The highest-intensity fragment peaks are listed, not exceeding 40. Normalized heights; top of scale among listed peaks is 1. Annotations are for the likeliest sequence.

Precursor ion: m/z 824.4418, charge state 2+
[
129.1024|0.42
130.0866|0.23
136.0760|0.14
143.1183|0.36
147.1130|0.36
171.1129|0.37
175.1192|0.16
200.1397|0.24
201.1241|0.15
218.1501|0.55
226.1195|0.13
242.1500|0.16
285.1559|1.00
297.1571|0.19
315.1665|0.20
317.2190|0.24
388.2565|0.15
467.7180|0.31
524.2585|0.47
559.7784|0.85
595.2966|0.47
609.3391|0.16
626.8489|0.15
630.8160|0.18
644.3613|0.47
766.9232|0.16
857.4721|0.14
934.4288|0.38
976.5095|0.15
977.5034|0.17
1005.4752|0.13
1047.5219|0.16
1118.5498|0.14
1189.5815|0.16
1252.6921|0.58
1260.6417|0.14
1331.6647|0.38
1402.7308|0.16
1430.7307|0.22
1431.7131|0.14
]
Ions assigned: 285.1559 internal AAAA; 559.7784 b10++; 218.1501 y2; 524.2585 b9++; 595.2966 b11++; 129.1024 y1-H2O; 934.4288 b8; 1331.6647 b13; 171.1129 internal AV; 143.1183 internal AV-CO; 147.1130 y1; 467.7180 b8++; 200.1397 y2-H2O; 317.2190 y3; 130.0866 y1-NH3; 1430.7307 b14; 630.8160 b12++; 1189.5815 b11; 1047.5219 b9; 766.9232 y15++; 1402.7308 a14; 242.1500 internal AVA; 201.1241 y2-NH3; 388.2565 y4; 1118.5498 b10; 136.0760 Y immonium
Likeliest peptide: DRYEEAVALAAAAVAK
Confidence: 99%
Mods: none | Formula: C72H118N20O24 | Theoretical neutral mass: 1646.8628 Da | Bond coverage: 9 of 15 | Residues the ladder does not order: R2-A8

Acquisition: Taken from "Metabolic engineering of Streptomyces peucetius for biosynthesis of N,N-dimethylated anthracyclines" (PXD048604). The sample originates from Streptomyces peucetius subsp. caesius. The sample was digested using trypsin. Spectra were recorded on Q Exactive HF using HCD fragmentation.